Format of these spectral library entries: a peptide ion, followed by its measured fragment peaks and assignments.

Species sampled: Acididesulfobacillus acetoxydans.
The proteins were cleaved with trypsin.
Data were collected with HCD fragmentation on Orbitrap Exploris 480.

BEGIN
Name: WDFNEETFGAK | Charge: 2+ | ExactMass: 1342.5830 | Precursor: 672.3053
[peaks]
x 101.07 height 19
x 102.06 height 12 ion immonium E
x 120.08 height 49 ion immonium F
x 129.10 height 100 ion y1-H2O
x 130.07 height 38
x 130.09 height 12 ion y1-NH3
x 132.08 height 24
x 136.08 height 27
x 143.12 height 19
x 147.11 height 25 ion y1
x 157.13 height 18
x 159.09 height 91 ion immonium W
x 170.06 height 32
x 171.11 height 17
x 175.12 height 18
x 183.15 height 14
x 185.13 height 12
x 187.09 height 32
x 189.09 height 19
x 200.10 height 14
x 211.15 height 16
x 215.14 height 19
x 217.08 height 22
x 230.13 height 23
x 243.14 height 18
x 258.12 height 18
x 274.10 height 29
x 275.17 height 14 ion y3
x 285.09 height 40
x 302.11 height 28 ion b2
x 422.24 height 19 ion y4
x 523.29 height 19 ion y5
x 557.33 height 33
x 637.82 height 15
x 652.34 height 18 ion y6
x 701.03 height 13
x 704.41 height 18
x 722.87 height 21
x 723.38 height 22
x 737.71 height 20
x 738.05 height 13
x 767.07 height 21
x 767.40 height 20
x 767.74 height 12
x 780.44 height 15
x 781.37 height 27 ion y7
x 786.90 height 28
x 822.42 height 60
x 886.47 height 24
x 889.50 height 34
x 895.42 height 28 ion y8
x 906.45 height 14
x 907.47 height 12
x 922.00 height 17
x 1002.58 height 17
x 1015.02 height 13
x 1042.49 height 44 ion y9
x 1051.04 height 14
x 1051.55 height 16
x 1083.61 height 14
x 1108.59 height 17
x 1109.62 height 14
x 1157.52 height 46 ion y10
x 1216.67 height 19
END
Confidence: near certain, 99%

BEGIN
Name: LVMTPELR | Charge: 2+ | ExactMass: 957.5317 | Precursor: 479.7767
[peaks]
x 101.07 height 4
x 102.06 height 2 ion immonium E
x 104.05 height 6 ion immonium M
x 110.07 height 5
x 120.08 height 2
x 124.82 height 1
x 129.07 height 2
x 129.10 height 5
x 136.08 height 4
x 147.11 height 2
x 157.13 height 3
x 158.09 height 1 ion y1-NH3
x 159.09 height 1
x 160.08 height 2
x 175.12 height 7 ion y1
x 185.13 height 4
x 185.17 height 58 ion a2
x 185.19 height 2
x 195.09 height 1
x 203.12 height 2
x 205.10 height 3 ion internal-MT-CO
x 213.16 height 27 ion b2
x 215.14 height 2
x 217.14 height 2
x 223.16 height 1
x 233.10 height 3 ion internal-MT
x 240.14 height 1
x 257.65 height 6 ion y4 2+
x 260.33 height 1
x 262.15 height 2
x 288.20 height 10 ion y2
x 299.18 height 2 ion y5-H2O 2+
x 308.18 height 2 ion y5 2+
x 342.20 height 1
x 364.69 height 2 ion y6-H2O 2+
x 397.21 height 1
x 414.23 height 1 ion y7-H2O 2+
x 417.25 height 1 ion y3
x 435.18 height 1
x 470.27 height 1
x 471.27 height 1
x 486.27 height 1
x 497.27 height 5 ion y4-NH3
x 504.28 height 3
x 514.30 height 27 ion y4
x 514.39 height 2
x 531.29 height 12
x 538.32 height 1
x 546.29 height 3
x 571.33 height 3
x 597.33 height 1 ion y5-H2O
x 599.35 height 1
x 615.35 height 21 ion y5
x 617.36 height 4
x 644.37 height 6
x 645.36 height 1
x 702.38 height 8
x 728.38 height 8 ion y6-H2O
x 729.37 height 4 ion y6-NH3
x 734.06 height 1
x 746.39 height 100 ion y6
x 768.41 height 1
x 775.42 height 5
x 845.47 height 10 ion y7
END
Confidence: near certain, 99%

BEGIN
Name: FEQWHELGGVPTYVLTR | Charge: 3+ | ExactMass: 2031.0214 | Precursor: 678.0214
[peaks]
x 101.07 height 9 ion immonium Q
x 102.06 height 8 ion immonium E
x 104.05 height 11
x 110.07 height 18 ion immonium H
x 120.08 height 28 ion immonium F
x 129.10 height 19
x 131.08 height 8
x 132.10 height 14
x 136.08 height 19 ion immonium Y
x 159.08 height 9
x 159.09 height 22 ion immonium W
x 171.11 height 15 ion internal-LG
x 175.12 height 17 ion y1
x 199.11 height 15 ion internal-PT
x 199.18 height 9
x 212.10 height 7
x 227.18 height 11
x 277.12 height 7 ion b2
x 289.14 height 12
x 306.16 height 18
x 389.25 height 11 ion y3
x 425.25 height 60 ion y7 2+
x 488.32 height 19 ion y4
x 526.31 height 9
x 578.29 height 11
x 612.86 height 35
x 619.32 height 9
x 651.39 height 41 ion y5
x 655.36 height 18
x 664.88 height 9
x 705.90 height 12
x 735.33 height 11
x 741.41 height 18
x 750.37 height 9
x 752.43 height 38 ion y6
x 762.42 height 8
x 768.44 height 10
x 822.94 height 24
x 831.45 height 12
x 849.49 height 100 ion y7
x 850.51 height 40
x 850.88 height 13
x 851.49 height 10
x 857.36 height 13 ion b6
x 878.43 height 8
x 897.49 height 10
x 915.94 height 7
x 924.42 height 7
x 937.45 height 8
x 937.97 height 7
x 944.48 height 7
x 951.50 height 14
x 952.47 height 9
x 970.45 height 10 ion b7
x 971.44 height 9
x 1006.48 height 10
x 1015.52 height 11
x 1043.56 height 11
x 1062.61 height 8 ion y10
x 1077.52 height 8
x 1084.49 height 45 ion b9
x 1150.48 height 7
x 1155.56 height 11 ion a10
x 1183.56 height 21 ion b10
END
Confidence: near certain, 99%